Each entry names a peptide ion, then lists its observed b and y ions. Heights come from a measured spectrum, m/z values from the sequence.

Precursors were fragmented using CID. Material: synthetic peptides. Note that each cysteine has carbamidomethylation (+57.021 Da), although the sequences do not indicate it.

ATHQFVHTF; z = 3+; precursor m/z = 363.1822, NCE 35
166.086 41 y1
173.092 5 b2
219.608 3 b4++
252.134 2 y4++
267.134 17 y2
293.143 6 b5++
310.151 8 b3
325.668 11 y5++
342.677 30 b6++
389.698 6 y6++
404.193 16 y3
411.206 18 b7++
438.210 2 b4
458.227 49 y7++
461.730 36 b8++
503.261 21 y4
508.751 100 y8++
585.278 1 b5
650.330 4 y5
684.346 1 b6
778.388 3 y6
821.405 1 b7

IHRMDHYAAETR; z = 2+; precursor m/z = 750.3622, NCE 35
251.150 1 b2
276.167 4 y2
405.209 11 y3
407.251 1 b3
424.206 2 y7++
476.246 1 y4
477.224 16 b7++
512.743 4 b8++
538.292 5 b4
547.240 3 y9++
547.283 3 y5
548.261 17 b9++
612.783 16 b10++
625.291 5 y10++
653.319 6 b5
663.306 8 b11++
693.820 9 y11++
710.347 21 y6
847.406 4 y7
953.441 3 b7
962.433 4 y8
1093.473 3 y9
1095.515 100 b9
1224.558 17 b10
1249.574 1 y10
1325.606 2 b11
1386.633 1 y11

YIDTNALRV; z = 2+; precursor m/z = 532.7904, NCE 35
274.187 15 y2
277.155 26 b2
337.203 1 y6++
387.271 11 y3
392.182 10 b3
394.717 1 y7++
451.259 5 y8++
458.309 12 y4
474.251 55 b8++
493.229 7 b4
572.352 9 y5
607.272 3 b5
673.399 13 y6
678.309 4 b6
788.426 100 y7
791.393 5 b7
901.510 2 y8
947.495 5 b8